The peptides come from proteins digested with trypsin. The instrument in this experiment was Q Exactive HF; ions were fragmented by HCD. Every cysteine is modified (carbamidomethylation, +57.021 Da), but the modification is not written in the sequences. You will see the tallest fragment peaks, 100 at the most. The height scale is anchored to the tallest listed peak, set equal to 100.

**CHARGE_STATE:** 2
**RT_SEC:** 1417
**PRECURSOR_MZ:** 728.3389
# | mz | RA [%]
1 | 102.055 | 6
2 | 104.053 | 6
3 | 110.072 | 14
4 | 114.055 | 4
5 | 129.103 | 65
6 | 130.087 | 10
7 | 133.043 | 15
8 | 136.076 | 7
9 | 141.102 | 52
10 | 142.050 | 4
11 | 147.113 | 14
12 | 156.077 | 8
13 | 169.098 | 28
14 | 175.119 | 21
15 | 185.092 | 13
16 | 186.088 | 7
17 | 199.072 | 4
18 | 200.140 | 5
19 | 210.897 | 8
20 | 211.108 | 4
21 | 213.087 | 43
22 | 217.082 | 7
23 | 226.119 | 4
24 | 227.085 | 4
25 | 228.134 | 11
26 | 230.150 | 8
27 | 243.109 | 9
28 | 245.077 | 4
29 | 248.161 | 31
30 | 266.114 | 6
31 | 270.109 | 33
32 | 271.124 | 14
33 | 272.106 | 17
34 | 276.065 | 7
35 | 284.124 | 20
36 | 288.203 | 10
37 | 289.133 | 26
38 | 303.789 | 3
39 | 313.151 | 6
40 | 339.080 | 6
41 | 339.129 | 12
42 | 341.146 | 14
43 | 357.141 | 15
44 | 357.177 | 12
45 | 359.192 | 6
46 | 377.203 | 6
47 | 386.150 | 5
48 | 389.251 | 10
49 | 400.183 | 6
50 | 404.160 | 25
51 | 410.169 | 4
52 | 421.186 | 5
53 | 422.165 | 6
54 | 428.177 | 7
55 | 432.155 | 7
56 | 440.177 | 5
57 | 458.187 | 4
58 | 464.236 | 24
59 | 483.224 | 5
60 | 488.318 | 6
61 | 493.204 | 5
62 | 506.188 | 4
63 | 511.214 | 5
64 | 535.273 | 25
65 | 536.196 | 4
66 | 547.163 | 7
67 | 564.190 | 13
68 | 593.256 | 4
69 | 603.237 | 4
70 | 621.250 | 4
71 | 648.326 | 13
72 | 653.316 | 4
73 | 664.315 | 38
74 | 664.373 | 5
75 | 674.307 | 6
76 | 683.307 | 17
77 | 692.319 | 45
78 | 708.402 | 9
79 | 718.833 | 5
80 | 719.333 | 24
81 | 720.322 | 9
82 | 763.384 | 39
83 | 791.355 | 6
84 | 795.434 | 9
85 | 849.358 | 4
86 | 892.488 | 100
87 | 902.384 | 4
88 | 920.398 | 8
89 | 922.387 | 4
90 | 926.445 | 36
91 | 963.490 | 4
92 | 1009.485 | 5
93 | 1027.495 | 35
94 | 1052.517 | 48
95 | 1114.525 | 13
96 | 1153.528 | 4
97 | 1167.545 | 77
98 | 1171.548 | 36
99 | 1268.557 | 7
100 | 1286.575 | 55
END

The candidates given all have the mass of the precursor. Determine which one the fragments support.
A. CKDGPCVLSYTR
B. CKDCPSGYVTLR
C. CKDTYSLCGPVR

The answer is B. b and y ions with a match: 6 for A, 13 for B and 6 for C.

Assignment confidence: firm, 99%
Peak annotations: 175.12 [y(1)], 288.20 [y(2)], 389.25 [y(3)], 488.32 [y(4)], 708.40 [y(6)], 795.43 [y(7)], 892.49 [y(8)], 1052.52 [y(9)], 1167.55 [y(10)], 648.33 [y(11)++], 289.13 [b(2)], 404.16 [b(3)], 564.19 [b(4)], 271.12 [b(2)-H2O], 272.11 [b(2)-NH3], 386.15 [b(3)-H2O], 547.16 [b(4)-NH3], 133.04 [a(1)], 536.20 [a(4)], 719.33 [prec-H2O++], 136.08 [imm. Y]
Probably co-isolated: APDGSTYVEASETK/2 at m/z 727.84, with 147.11 [y(1)], 169.10 [b(2)], 248.16 [y(2)], 284.12 [b(3)], 341.15 [b(4)], 377.20 [y(3)], 428.18 [b(5)], 464.24 [y(4)], 535.27 [y(5)], 664.32 [y(6)], 763.38 [y(7)], 791.36 [b(8)], 920.40 [b(9)], 926.45 [y(8)], 1027.50 [y(9)], 1114.53 [y(10)], 1171.55 [y(11)], 1286.58 [y(12)]